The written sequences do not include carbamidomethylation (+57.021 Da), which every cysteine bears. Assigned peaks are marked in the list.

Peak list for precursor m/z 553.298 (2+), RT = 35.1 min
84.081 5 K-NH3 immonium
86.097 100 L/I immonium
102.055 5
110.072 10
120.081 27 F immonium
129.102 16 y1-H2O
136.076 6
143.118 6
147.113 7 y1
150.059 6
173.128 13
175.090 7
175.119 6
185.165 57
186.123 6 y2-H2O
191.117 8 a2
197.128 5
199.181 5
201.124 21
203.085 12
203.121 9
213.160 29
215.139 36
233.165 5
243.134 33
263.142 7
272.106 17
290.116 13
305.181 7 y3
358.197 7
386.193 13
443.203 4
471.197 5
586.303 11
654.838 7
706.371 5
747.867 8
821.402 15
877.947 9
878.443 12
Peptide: FADSPLLGTGK
Assignment confidence: about even, 60%
Precursor neutral mass: 1104.581 Da

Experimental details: The sample originates from Psylliodes chrysocephalus. Experimental condition: material: whole body, adult females (pool of 4). The digest was prepared with trypsin. The instrument was Q Exactive, and the fragmentation method was HCD.